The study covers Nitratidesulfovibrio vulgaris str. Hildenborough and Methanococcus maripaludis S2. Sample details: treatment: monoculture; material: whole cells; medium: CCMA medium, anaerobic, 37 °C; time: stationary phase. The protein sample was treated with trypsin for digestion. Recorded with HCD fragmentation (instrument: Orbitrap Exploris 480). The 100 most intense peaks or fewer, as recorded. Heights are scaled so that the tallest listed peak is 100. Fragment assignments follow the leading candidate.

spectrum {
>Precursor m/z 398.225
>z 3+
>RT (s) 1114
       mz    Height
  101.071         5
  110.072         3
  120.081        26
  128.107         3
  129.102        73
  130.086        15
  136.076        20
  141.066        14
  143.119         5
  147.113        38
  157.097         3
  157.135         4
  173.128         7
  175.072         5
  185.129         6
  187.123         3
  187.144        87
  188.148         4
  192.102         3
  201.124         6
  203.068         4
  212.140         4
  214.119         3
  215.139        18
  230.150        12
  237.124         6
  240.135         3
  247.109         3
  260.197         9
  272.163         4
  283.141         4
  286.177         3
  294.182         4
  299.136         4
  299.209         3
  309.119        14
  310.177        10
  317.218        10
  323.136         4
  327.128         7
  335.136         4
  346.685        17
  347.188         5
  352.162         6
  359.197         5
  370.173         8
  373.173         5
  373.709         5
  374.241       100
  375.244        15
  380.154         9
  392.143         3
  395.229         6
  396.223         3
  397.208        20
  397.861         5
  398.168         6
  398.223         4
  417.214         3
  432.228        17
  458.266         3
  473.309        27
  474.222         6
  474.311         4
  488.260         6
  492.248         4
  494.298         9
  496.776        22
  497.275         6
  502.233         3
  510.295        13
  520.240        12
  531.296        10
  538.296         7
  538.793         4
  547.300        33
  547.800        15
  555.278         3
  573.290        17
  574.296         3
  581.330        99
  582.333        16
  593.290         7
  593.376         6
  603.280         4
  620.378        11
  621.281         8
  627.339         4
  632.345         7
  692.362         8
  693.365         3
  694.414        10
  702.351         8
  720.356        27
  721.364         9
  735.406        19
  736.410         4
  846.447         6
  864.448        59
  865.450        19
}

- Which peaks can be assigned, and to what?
  120.08 = immonium F | 129.10 = y_1-H2O | 130.09 = y_1-NH3 | 147.11 = y_1 | 157.10 = int. VG | 173.13 = a_2 | 201.12 = b_2 | 212.14 = int. TK-H2O | 214.12 = int. VGG | 230.15 = int. TK | 260.20 = y_2 | 299.21 = y_3-H2O | 317.22 = y_3 | 359.20 = y_7-H2O++ | 373.17 = int. KED | 374.24 = y_4 | 375.24 = y_4 iso1 | 398.22 = prec+++ | 458.27 = b_4 | 473.31 = y_5 | 474.22 = int. TKED | 474.31 = y_5 iso1 | 488.26 = y_9-NH3++ | 496.78 = y_9++ | 497.28 = y_9++ iso1 | 520.24 = int. KEDF | 538.30 = y_10-H2O++ | 538.79 = y_10-H2O++ iso1 | 547.30 = y_10++ | 547.80 = y_10++ iso1 | 555.28 = b_5-H2O | 573.29 = b_5 | 574.30 = b_5 iso1 | 620.38 = y_6 | 692.36 = a_6 | 693.37 = a_6 iso1 | 702.35 = b_6-H2O | 720.36 = b_6 | 721.36 = b_6 iso1 | 735.41 = y_7 | 736.41 = y_7 iso1 | 864.45 = y_8 | 865.45 = y_8 iso1

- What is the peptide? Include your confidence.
  VTKEDFVGGLK, 99%

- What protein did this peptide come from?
  CDC48 cell division cycle protein family member (MMP0176, Q6M0U2, Methanococcus maripaludis), residues 477 to 487.